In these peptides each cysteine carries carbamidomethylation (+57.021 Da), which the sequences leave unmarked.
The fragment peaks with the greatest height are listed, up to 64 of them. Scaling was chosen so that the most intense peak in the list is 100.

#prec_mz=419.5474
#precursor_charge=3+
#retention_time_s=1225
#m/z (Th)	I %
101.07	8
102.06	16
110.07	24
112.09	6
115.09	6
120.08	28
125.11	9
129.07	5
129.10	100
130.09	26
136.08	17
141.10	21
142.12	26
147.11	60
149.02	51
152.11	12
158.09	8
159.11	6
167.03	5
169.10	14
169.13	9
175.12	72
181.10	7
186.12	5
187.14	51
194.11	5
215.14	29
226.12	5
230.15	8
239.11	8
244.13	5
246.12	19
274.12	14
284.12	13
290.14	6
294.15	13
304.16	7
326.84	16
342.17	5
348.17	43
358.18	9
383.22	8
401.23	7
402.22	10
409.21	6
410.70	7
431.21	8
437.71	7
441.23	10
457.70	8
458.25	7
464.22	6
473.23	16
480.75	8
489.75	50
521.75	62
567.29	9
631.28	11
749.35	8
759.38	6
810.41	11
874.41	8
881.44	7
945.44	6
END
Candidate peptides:
* LTPADKAEHM[+15.9949]K (prob. 0.99)
Modified residues: oxidation on M10; Precursor mass error: -2.1 ppm; Taxon: Mus musculus; Order taken from the database: L1-T2, A7-E8
Peak annotations:
147.11 y1
294.15 y2
431.21 y3
631.28 y5
759.38 y6
874.41 y7
437.71 y7(2+)
945.44 y8
473.23 y8(2+)
521.75 y9(2+)
348.17 y9(3+)
215.14 b2
129.10 y1-18
130.09 y1-17
230.15 y2-64
567.29 y5-64
810.41 y7-64
881.44 y8-64
441.23 y8-64(2+)
464.22 y8-18(2+)
489.75 y9-64(2+)
187.14 a2
284.12 int. PAD
102.06 immonium E
110.07 immonium H

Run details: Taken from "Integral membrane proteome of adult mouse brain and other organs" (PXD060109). The sample originates from Mus musculus. Enzyme: trypsin.